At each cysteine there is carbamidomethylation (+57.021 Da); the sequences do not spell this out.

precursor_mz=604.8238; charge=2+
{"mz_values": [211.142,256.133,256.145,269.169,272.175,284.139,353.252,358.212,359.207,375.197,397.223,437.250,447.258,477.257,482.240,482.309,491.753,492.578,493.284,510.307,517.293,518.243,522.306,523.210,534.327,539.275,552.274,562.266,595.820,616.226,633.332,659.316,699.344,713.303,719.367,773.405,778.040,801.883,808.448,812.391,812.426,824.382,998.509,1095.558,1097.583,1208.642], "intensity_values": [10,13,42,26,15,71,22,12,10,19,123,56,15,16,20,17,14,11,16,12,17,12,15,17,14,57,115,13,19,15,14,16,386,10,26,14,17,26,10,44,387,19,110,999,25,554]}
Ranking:
- LPWLFDVYR (confidence 99%)
Monoisotopic mass: 1207.6390 Da
Precursor error: -4.9 ppm
Intensity explained: 86%
Protein match: Lipid droplet hydrolase 1 (LDH1, P38139)
Species: Saccharomyces cerevisiae
Order taken from the database: V7-R9
Explained peaks: y8 1095.56; precursor 1208.64; y6 812.43; y5 699.34; b3 397.22; y4 552.27; y7 998.51; int PW 284.14; y8-H2O++ 539.28; y3 437.25; int PW-CO 256.15; precursor-H2O++ 595.82; a4 482.31; int PWLFD 659.32; int WLFD 562.27; b4 510.31; b2 211.14

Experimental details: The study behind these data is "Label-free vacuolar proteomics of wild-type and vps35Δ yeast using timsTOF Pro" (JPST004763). The material is from Saccharomyces cerevisiae. The sample: strain: BY4741; material: isolated vacuoles; genotype: vps35 deletion; time: stationary phase. The proteins were cleaved with trypsin. Acquisition was done on timsTOF Pro.